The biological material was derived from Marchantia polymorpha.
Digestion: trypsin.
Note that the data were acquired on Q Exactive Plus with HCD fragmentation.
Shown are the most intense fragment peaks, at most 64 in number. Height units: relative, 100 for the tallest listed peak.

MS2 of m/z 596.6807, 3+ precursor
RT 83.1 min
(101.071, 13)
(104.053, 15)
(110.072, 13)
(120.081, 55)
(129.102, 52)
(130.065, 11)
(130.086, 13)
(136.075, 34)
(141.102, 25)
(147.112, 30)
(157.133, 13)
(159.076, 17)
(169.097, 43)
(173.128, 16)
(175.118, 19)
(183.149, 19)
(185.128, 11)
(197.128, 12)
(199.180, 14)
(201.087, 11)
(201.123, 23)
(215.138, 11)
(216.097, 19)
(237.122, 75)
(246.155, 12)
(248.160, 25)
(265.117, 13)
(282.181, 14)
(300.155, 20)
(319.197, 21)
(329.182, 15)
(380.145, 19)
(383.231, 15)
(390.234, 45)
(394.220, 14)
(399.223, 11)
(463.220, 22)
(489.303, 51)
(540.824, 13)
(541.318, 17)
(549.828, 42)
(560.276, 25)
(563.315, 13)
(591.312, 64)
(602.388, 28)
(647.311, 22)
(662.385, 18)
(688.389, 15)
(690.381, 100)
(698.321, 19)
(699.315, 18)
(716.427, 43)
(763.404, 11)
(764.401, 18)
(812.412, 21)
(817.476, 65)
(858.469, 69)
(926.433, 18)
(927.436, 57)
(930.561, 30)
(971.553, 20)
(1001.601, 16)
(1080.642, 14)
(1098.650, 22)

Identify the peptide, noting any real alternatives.
- KYAEVVPALTNLVAATK, probability 0.99

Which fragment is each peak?
y1-18 (129.10); y1-17 (130.09); immonium Y (136.08); int(PA-28) (141.10); y1 (147.11); int(AL-28) (157.13); int(PA) (169.10); int(AL) (185.13); int(VP) (197.13); int(AE) (201.09); int(LT) (215.14); int(TN) (216.10); y2 (248.16); int(PAL) (282.18); int(AEV) (300.16); y3 (319.20); int(LTN) (329.18); int(PALT) (383.23); y4 (390.23); b7^2 (394.22); int(AEVV) (399.22); int(YAEV) (463.22); y5 (489.30); y11-18^2 (540.82); y11-17^2 (541.32); y11^2 (549.83); a5 (563.32); b5 (591.31); y6 (602.39); a6 (662.39); b6 (690.38); y7 (716.43); y8 (817.48); b8 (858.47); y9 (930.56); b9 (971.55); y10 (1001.60); y11-18 (1080.64); y11 (1098.65)

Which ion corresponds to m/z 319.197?
That's y3 at m/z 319.197, in other words the last 3 residues (ATK), charge 1+.

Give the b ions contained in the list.
b5, b6, b7, b8 and b9.